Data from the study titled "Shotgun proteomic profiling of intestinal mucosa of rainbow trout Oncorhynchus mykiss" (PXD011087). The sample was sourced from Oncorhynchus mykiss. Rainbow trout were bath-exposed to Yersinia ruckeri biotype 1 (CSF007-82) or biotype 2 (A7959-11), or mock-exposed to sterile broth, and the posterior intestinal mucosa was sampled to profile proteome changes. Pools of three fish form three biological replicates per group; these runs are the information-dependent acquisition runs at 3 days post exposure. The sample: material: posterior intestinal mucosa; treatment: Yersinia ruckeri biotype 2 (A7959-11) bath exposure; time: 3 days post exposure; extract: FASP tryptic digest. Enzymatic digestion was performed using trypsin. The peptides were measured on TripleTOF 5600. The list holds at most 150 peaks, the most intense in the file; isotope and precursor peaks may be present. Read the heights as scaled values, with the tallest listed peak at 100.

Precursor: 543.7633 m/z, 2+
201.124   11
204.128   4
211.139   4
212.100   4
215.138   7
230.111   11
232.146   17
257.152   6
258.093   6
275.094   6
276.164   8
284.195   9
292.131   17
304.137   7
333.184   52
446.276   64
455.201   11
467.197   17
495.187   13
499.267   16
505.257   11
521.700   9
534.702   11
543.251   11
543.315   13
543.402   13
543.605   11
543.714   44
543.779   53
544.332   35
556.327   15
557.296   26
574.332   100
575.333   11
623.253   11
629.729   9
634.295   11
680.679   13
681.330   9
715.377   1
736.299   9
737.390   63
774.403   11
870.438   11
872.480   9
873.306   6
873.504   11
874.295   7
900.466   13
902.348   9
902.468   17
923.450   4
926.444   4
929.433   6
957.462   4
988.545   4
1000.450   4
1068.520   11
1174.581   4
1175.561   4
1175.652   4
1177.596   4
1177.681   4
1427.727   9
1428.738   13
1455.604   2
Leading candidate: EGYYQITGR - secure
Modified residues: none; Molecular formula: C48H71N13O16; Calculated mass: 1085.5142 Da; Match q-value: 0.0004
What each peak is: 215.138 is int IT | 292.131 is int YQ | 333.184 is y3 | 446.276 is y4 | 495.187 is b4-H2O | 556.327 is y5-H2O | 557.296 is y5-NH3 | 574.332 is y5 | 575.333 is y5 iso1 | 623.253 is b5-H2O | 737.390 is y6 | 900.466 is y7 | 957.462 is y8